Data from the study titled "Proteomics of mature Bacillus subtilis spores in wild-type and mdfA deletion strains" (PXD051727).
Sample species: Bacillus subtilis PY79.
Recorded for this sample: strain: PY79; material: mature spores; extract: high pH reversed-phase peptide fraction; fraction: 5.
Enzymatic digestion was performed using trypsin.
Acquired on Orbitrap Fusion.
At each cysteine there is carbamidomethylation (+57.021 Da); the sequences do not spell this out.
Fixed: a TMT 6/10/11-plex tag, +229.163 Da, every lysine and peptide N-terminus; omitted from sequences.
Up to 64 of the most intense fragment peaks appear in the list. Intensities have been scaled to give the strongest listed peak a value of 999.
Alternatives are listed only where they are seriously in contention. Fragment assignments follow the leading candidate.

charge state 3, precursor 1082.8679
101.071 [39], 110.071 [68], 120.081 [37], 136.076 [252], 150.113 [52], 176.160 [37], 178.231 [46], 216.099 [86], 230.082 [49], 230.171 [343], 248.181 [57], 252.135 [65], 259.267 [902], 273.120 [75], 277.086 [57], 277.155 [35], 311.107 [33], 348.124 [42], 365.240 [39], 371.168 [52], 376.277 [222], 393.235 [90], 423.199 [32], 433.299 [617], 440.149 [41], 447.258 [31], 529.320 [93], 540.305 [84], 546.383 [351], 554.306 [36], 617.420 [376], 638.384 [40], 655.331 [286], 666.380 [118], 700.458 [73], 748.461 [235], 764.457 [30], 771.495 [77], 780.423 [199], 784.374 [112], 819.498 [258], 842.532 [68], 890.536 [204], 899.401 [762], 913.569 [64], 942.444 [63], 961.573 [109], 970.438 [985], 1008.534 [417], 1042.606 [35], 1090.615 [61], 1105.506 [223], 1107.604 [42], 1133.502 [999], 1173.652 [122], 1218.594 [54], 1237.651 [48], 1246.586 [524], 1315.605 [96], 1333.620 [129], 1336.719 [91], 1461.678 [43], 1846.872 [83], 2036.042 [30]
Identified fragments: y1 376.277, y2 433.299, y3 546.383, y4 617.420, y5 748.461, y6 819.498, y7 890.536, y8 961.573, y9 1090.615, y10 1237.651, b1 393.235, b2 540.305, b3 655.331, b4 784.374, b5 899.401, b6 970.438, b7 1133.502, b8 1246.586, b9 1333.620, b10 1461.678, b14 1846.872, y10-CH4SO 1173.652, y11-CH4SO 1336.719, b9-H2O 1315.605, a1 365.240, a6 942.444, a7 1105.506, a8 1218.594, internal SQ 216.099, internal QSG 273.120, internal M[Oxidation]E 277.086, internal YL 277.155, internal YM[Oxidation] 311.107, internal M[Oxidation]EA 348.124, internal YM[Oxidation]E 440.149, immonium Q 101.071, immonium F 120.081, immonium Y 136.076, whole tag 230.171
Shortlist:
1. YFDEDAYLSQSGQLYM[Oxidation]EAAAMALGK: 99%
Modifications: oxidation on M16
Chemical formula: C139[13C]8H222N30[15N]2O46S2
Calculated monoisotopic mass: 3245.5666 Da
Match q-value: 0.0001
Source protein: Asparagine--tRNA ligase (asnS, P39772)